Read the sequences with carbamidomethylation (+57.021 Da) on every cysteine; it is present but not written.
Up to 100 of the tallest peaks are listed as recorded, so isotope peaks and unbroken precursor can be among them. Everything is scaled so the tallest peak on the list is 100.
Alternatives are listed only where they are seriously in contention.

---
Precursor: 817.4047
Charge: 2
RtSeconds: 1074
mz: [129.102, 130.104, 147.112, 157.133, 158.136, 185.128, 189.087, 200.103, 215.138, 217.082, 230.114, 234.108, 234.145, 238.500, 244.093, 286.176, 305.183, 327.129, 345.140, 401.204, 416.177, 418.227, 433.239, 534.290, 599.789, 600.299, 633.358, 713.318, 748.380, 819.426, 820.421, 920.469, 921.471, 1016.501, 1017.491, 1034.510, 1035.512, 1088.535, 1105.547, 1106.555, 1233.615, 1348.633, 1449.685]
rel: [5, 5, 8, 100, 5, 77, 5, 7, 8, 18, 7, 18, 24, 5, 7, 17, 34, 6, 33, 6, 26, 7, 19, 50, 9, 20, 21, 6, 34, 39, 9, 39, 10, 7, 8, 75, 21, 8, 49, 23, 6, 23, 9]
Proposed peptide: AITDQANTADVTQASK
Confidence: secure, 99%
Also possible: none in contention
Calculated monoisotopic mass: 1632.7955 Da; Precursor mass error: -0.4 ppm; Intensity explained: 93%; Cleavages seen: 14 of 15; Protein match: Holdfast attachment protein D (hfaD, Q45977); Location: 185-200; Taxon: Caulobacter vibrioides
Marked peaks: a2 at 157.133, b2 at 185.128, y10 at 1034.510, y5 at 534.290, y11 at 1105.547, y9 at 920.469, y8 at 819.426, y7 at 748.380, y3 at 305.183, int. TDQ at 345.140, int. TDQA at 416.177, y2 at 234.145, y11 13C at 1106.555, y13 at 1348.633, y6 at 633.358, y10 13C at 1035.512, b6 at 600.299, y4 at 433.239, int. TD at 217.082, b3 at 286.176, y9 13C at 921.471, y14 at 1449.685, y10-NH3 at 1017.491, y1 at 147.112, int. IT at 215.138, y10-H2O at 1016.501, int. DQ at 244.093, int. TQ at 230.114, int. QA at 200.103, int. TDQ-H2O at 327.129, b4 at 401.204, y12 at 1233.615, y1-H2O at 129.102, int. TD-CO at 189.087, a2 13C at 158.136

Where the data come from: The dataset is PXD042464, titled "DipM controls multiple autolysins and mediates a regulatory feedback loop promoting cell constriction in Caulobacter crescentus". organism=Caulobacter vibrioides. The study maps protein interaction partners of the cell-division regulator DipM and its autolysin targets in Caulobacter crescentus by crosslinking co-immunoprecipitation and mass spectrometry. These runs belong to the SdpA-FLAG bait experiment, in which the FLAG-tagged lytic transglycosylase SdpA is compared with an untagged SdpA control strain. The digesting enzyme was trypsin. The peptide ions were fragmented by HCD; the mass spectrometer was Q Exactive Plus.